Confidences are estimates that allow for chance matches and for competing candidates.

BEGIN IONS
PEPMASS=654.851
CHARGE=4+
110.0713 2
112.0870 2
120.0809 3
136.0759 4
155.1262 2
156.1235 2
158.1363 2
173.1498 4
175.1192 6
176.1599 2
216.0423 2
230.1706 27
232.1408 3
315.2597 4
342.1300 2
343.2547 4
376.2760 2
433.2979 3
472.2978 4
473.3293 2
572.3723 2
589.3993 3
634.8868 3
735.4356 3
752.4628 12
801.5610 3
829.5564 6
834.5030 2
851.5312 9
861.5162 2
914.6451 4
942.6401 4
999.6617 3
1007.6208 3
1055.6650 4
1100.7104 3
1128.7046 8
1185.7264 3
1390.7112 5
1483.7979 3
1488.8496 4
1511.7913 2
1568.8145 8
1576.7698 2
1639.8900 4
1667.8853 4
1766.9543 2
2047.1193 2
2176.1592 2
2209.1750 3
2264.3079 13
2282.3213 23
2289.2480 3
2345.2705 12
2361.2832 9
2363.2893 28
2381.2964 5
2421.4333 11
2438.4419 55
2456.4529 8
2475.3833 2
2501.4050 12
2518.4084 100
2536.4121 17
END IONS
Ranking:
1. [TMT6plex]-IEK[TMT6plex]IGEGT[Phospho]Y[Phospho]GVVYK[TMT6plex]GR: very strong, 99%
PTMs: a TMT 6/10/11-plex tag on the N-terminus, a TMT 6/10/11-plex tag on K3, phosphorylation on T8, phosphorylation on Y9 and a TMT 6/10/11-plex tag on K14
Chemical formula: C104[13C]12H191N24[15N]3O36P2
Theoretical neutral mass: 2615.3734 Da
Explained intensity: 31%
Bond coverage: 13 of 15
Species: Homo sapiens
Order not shown by the fragments: T8-Y9, G10-V11
Peak annotations: cleaved tag 230.1706, y4 752.4628, y5 851.5312, b6 1128.7046, b10-H3PO4 1568.8145, y1 175.1192, b3 829.5564, y10-H3PO4 1390.7112, Imm-Y 136.0759, b1 343.2547, a4 914.6451, b4 942.6401, b11-H3PO4 1667.8853, b2 472.2978, a1 315.2597, b5 999.6617, y2 232.1408, y3 589.3993, b8-H3PO4^2 634.8868, y7 1007.6208, b7 1185.7264, y4-NH3 735.4356, a6 1100.7104, a3 801.5610, y12-H3PO4 1576.7698, b9-H3PO4 1511.7913, Imm-R-NH3 112.0870, y5-NH3 834.5030, y15-H3PO4 2176.1592, b12-H3PO4 1766.9543, y14-H3PO4 2047.1193, y3-NH3 572.3723, Imm-Y(ph) 216.0423

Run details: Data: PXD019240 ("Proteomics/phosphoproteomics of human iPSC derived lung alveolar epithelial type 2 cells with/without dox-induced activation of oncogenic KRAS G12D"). The origin of the sample is Homo sapiens. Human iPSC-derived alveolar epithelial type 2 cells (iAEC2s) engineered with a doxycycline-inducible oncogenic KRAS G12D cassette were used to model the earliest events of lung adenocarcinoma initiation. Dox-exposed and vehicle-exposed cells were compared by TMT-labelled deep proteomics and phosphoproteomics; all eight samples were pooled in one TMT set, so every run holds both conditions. Sample conditions: strain: iPSC line with NKX2-1 GFP and SFTPC tdTomato reporters; material: iPSC-derived alveolar epithelial type 2 cells; genotype: doxycycline-inducible KRAS G12D in AAVS1; extract: phosphopeptide enrichment; tmt mix: doxycycline vs vehicle. The proteins had been digested by trypsin. What were the spectra measured on? Q Exactive HF-X. Multiply charged fragments may be listed at their singly charged m/z, since the data were charge-deconvoluted.